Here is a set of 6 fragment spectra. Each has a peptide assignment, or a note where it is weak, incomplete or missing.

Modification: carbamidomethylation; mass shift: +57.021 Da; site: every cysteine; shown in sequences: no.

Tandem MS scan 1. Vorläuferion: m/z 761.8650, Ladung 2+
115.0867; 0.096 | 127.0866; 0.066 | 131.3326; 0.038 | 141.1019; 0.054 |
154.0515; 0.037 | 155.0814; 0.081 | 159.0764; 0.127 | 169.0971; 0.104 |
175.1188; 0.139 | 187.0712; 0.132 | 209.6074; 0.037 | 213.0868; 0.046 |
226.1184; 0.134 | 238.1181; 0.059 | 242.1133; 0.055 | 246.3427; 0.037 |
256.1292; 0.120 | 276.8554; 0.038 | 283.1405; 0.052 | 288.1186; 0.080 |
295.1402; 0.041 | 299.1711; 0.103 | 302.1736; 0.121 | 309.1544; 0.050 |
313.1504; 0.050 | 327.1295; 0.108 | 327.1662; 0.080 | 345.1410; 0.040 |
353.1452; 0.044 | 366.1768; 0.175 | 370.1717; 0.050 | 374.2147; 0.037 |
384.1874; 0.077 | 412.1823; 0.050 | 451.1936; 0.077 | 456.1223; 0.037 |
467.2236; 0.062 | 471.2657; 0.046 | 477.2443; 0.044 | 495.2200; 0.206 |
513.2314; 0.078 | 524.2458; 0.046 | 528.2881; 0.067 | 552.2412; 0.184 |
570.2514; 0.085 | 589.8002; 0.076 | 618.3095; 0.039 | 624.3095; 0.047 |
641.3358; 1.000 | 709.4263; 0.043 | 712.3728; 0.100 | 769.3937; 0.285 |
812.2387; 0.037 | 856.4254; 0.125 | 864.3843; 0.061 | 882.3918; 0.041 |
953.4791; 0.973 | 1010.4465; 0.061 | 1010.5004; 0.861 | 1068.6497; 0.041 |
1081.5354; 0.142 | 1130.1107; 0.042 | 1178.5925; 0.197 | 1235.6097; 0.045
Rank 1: GETGPAGPSGAP[Oxidation]GPAGAR, fairly confident, 90%
Interpreted peaks: 641.3358: y7, 953.4791: y11, 1010.5004: y12, 769.3937: y9, 495.2200: b6-18, 1178.5925: y14, 552.2412: b7-18, 1081.5354: y13, 175.1188: y1, 226.1184: internal-GPA, 187.0712: b2, 159.0764: a2, 856.4254: y10, 256.1292: internal-TGP, 327.1295: b4-18, 169.0971: internal-PA, 712.3728: y8, 570.2514: b7, 155.0814: internal-GP, 288.1186: b3, 327.1662: internal-TGPA, 513.2314: b6, 589.8002: y14(2+), 528.2881: y6, 127.0866: internal-GP-28, 467.2236: internal-PAGPSG, 864.3843: b11-18, 238.1181: internal-TGP-18, 242.1133: internal-GPS, 141.1019: internal-PA-28, 283.1405: internal-GPAG, 313.1504: internal-AGPS, 624.3095: y7-17, 471.2657: y5, 1235.6097: y15, 477.2443: y11(2+), 882.3918: b11, 345.1410: b4, 618.3095: y15(2+), 374.2147: y4

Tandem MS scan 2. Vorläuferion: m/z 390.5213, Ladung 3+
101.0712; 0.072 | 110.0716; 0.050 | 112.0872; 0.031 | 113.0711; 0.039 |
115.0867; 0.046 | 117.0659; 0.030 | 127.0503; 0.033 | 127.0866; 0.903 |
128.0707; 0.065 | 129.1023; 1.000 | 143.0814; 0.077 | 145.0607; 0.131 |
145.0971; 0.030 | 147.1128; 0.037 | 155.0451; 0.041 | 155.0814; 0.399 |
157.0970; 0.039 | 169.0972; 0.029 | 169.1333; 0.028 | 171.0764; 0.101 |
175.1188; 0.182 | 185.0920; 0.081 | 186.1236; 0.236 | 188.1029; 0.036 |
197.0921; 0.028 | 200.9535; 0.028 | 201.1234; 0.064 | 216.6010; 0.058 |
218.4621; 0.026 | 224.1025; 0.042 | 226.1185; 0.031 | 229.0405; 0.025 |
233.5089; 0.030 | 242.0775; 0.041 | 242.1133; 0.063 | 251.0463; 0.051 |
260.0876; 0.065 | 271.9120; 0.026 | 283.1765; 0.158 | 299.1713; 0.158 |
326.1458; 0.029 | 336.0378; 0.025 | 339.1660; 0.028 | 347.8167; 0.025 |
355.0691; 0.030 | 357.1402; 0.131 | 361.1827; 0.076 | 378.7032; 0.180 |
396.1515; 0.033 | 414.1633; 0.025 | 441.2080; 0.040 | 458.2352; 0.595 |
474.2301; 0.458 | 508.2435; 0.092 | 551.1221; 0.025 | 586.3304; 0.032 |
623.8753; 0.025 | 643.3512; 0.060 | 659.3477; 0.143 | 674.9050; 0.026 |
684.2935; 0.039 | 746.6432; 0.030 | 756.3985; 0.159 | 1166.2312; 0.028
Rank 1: GPSGDP[Oxidation]GKPGER, leaning, 70%
Interpreted peaks: 127.0866: a2, 458.2352: y4, 155.0814: b2, 186.1236: internal-GK, 175.1188: y1, 378.7032: y7(2+), 756.3985: y7, 299.1713: internal-P[Oxidation]GK, 283.1765: internal-GKP, 145.0607: internal-SG, 357.1402: internal-PSGD, 171.0764: internal-P[Oxidation]G, 508.2435: y10(2+), 185.0920: internal-PS, 143.0814: internal-P[Oxidation]G-28, 361.1827: y3, 260.0876: internal-SGD, 242.1133: b3, 643.3512: y6, 224.1025: b3-18, 242.0775: internal-SGD-18, 441.2080: y4-17, 157.0970: internal-PS-28, 127.0503: internal-SG-18, 396.1515: b5-18, 586.3304: y5, 112.0872: imm R-17, 117.0659: internal-SG-28, 339.1660: y10(3+), 414.1633: b5

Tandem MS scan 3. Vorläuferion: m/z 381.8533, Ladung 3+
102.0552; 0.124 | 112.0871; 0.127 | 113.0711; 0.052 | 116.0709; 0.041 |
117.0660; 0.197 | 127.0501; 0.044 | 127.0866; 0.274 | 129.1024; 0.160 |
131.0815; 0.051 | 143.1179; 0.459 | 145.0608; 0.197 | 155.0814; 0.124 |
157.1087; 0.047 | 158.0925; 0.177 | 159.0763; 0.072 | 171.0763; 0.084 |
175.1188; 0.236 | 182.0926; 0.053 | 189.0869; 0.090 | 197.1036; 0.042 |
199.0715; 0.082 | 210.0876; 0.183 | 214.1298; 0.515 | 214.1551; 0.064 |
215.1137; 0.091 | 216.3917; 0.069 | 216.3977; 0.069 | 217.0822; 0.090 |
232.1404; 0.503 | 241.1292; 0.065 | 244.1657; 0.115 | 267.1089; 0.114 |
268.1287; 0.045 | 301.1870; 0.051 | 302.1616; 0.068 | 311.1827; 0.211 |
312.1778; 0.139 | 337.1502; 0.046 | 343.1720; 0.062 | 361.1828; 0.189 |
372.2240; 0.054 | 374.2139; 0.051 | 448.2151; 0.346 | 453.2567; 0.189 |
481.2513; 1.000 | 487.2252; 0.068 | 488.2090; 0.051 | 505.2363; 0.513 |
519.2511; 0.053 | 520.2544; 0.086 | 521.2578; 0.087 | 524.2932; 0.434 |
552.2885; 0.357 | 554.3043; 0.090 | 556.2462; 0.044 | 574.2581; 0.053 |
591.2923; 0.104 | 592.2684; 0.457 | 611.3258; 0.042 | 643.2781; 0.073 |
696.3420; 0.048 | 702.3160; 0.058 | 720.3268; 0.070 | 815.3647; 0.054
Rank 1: RGPP[Oxidation]GASGSEGR, leaning, 75%
Interpreted peaks: 481.2513: b5, 214.1298: b2, 505.2363: y5, 232.1404: y2, 592.2684: y6, 524.2932: a6, 552.2885: b6, 448.2151: y4, 127.0866: internal-GP-28, 175.1188: y1, 311.1827: b3, 117.0660: internal-SG-28, 145.0608: internal-SG, 361.1828: y3, 453.2567: a5, 158.0925: y1-17, 112.0871: imm R-17, 102.0552: imm E, 155.0814: internal-GP, 215.1137: y2-17, 189.0869: internal-SE-28, 217.0822: internal-SE, 171.0763: internal-P[Oxidation]G, 199.0715: internal-SE-18, 159.0763: internal-AS, 720.3268: y8, 487.2252: y5-18, 241.1292: b5(2+), 343.1720: y3-18, 702.3160: y8-18, 815.3647: y9-18, 574.2581: y6-18, 488.2090: y5-17, 131.0815: internal-AS-28, 696.3420: b8, 157.1087: y1-18, 268.1287: internal-GPP[Oxidation], 127.0501: internal-SG-18, 197.1036: b2-17

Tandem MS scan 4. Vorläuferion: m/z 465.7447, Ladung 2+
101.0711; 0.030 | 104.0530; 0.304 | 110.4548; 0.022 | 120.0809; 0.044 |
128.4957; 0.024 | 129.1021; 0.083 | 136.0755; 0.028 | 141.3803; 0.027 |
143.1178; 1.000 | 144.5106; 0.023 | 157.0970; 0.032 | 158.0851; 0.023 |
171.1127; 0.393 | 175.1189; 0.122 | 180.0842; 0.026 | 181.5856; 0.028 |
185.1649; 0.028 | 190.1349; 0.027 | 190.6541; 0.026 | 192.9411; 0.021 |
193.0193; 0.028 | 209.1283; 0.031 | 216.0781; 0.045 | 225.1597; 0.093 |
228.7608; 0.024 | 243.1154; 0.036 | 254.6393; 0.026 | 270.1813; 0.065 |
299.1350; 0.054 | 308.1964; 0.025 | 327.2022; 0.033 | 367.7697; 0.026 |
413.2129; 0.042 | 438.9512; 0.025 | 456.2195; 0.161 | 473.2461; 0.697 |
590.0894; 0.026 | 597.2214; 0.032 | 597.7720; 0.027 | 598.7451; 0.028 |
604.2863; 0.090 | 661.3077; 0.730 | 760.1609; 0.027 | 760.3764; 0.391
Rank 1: GIVGMP[Oxidation]GQR, leaning, 70%
Interpreted peaks: 143.1178: a2, 661.3077: y6, 473.2461: y4, 171.1127: b2, 760.3764: y7, 104.0530: imm M, 456.2195: y4-17, 175.1189: y1, 604.2863: y5, 129.1021: internal-VG-28, 270.1813: b3, 299.1350: internal-P[Oxidation]GQ, 327.2022: b4, 157.0970: internal-VG, 101.0711: imm Q

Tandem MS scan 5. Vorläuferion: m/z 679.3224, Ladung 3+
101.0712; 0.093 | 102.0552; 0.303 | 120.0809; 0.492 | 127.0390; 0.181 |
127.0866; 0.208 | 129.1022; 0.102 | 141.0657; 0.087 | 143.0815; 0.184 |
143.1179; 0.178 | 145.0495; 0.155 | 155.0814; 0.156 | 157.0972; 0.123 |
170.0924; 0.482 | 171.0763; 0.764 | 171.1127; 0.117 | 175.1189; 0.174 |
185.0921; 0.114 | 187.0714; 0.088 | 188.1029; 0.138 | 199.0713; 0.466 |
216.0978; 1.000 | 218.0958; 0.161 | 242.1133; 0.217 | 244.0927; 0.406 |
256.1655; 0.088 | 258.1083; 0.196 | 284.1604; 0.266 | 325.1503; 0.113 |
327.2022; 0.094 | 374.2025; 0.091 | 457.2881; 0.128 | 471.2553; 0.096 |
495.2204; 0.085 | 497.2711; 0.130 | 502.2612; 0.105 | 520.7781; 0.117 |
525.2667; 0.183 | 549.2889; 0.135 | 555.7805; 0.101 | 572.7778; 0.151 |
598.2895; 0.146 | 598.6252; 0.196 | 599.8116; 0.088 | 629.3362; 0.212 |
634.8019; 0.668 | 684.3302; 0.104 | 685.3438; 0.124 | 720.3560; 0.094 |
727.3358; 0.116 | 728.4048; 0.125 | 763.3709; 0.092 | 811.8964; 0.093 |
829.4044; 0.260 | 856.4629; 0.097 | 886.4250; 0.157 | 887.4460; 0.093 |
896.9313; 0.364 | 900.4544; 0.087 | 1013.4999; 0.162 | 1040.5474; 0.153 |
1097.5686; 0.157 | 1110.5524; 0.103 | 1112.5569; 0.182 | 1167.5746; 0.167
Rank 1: GEQGFM[Oxidation]GNTGPSGAVGDRGPK as its M+1 isotope, fairly confident, 90%
Interpreted peaks: 120.0809: imm F, 102.0552: imm E, 284.1604: y3-17, 629.3362: y6, 1097.5686: y12, 1040.5474: y11, 549.2889: y12(2+), 457.2881: y4, 728.4048: y7, 685.3438: y15(2+), 520.7781: y11(2+), 129.1022: y1-18, 856.4629: y9, 101.0712: imm Q, 187.0714: b2, 599.8116: y13(2+)

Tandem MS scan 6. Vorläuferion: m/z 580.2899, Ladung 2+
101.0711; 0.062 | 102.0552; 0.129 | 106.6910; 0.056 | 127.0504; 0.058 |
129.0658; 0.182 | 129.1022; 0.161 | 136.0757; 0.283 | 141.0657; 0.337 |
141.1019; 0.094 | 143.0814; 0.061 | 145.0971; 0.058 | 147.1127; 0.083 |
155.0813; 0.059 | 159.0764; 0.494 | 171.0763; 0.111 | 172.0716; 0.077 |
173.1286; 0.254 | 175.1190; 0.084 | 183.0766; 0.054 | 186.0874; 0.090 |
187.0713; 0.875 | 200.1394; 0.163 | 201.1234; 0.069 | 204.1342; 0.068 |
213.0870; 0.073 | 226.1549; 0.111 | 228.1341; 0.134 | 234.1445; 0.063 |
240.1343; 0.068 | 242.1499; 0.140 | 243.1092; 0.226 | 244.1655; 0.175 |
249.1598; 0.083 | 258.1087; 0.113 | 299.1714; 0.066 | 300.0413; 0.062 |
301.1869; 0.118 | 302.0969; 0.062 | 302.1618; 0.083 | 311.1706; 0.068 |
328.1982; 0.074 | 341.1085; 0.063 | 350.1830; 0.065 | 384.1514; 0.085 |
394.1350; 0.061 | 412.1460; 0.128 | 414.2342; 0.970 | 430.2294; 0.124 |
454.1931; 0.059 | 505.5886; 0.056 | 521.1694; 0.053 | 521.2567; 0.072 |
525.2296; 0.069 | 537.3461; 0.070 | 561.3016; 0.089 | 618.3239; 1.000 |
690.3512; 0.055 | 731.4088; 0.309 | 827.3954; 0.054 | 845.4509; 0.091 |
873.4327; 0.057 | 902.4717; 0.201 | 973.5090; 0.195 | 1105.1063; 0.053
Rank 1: GEAGNIGFP[Oxidation]GPK, leaning, 75%
Interpreted peaks: 618.3239: y6, 414.2342: y4, 187.0713: b2, 159.0764: a2, 731.4088: y7, 243.1092: internal-AGN, 902.4717: y9, 973.5090: y10, 129.0658: internal-AG, 244.1655: y2, 200.1394: internal-NI-28, 129.1022: y1-18, 228.1341: internal-NI, 102.0552: imm E, 412.1460: b5-17, 301.1869: y3, 258.1087: b3, 171.0763: internal-P[Oxidation]G, 226.1549: y2-18, 845.4509: y8, 561.3016: y5, 147.1127: y1, 172.0716: internal-GN, 525.2296: b6-17, 101.0711: internal-AG-28, 143.0814: internal-P[Oxidation]G-28, 155.0813: internal-GP

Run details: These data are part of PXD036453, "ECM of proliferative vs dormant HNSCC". The study's record names Homo sapiens and Mus musculus. Recorded for this sample: strain: HEp3; material: tumor xenograft; health: head and neck squamous cell carcinoma; tumor state: proliferative; extract: decellularized ECM-enriched insoluble fraction. The protein sample was treated with trypsin for digestion. MS used: LTQ Orbitrap Velos.